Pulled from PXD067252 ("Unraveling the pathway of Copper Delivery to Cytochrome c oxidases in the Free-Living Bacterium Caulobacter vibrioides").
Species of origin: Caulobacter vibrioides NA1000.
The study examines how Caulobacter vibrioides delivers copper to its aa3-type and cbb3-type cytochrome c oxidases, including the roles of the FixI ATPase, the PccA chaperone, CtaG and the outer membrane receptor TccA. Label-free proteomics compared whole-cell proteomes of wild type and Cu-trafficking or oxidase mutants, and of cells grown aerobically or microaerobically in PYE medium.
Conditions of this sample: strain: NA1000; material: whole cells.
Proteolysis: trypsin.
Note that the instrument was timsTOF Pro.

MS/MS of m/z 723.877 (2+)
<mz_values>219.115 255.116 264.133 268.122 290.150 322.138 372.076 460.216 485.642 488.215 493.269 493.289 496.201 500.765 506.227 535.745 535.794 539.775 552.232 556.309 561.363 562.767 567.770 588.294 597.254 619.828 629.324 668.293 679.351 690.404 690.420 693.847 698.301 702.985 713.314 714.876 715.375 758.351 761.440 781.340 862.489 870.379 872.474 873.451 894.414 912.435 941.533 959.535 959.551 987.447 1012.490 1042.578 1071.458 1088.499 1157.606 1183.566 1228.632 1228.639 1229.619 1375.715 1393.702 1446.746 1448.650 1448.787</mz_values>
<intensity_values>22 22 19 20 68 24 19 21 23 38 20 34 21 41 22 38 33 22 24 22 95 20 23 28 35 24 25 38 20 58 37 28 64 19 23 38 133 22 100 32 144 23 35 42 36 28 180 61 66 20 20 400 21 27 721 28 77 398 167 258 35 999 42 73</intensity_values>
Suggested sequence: AFADT(-18.01)PTAETTLVK
P(correct): 70%
Lower-ranked matches: AFADTPT(-18.01)AETTLVK 10%; none of these 20%
The fragments leave the site open.
Neutral mass: 1445.739 Da
Annotated peaks, assuming the first:
561.363 → y5
690.404 → y6
761.440 → y7
862.489 → y8
959.535 → y9
1042.578 → y10
1157.606 → y11
1228.639 → y12
1375.715 → y13
219.115 → b2
290.150 → b3
488.215 → b5
987.447 → b10
1088.499 → b11
941.533 → y9-18
679.351 → y13-18^2
1183.566 → b12-18
460.216 → a5
714.876 → p-18^2
715.375 → p-17^2
1446.746 → p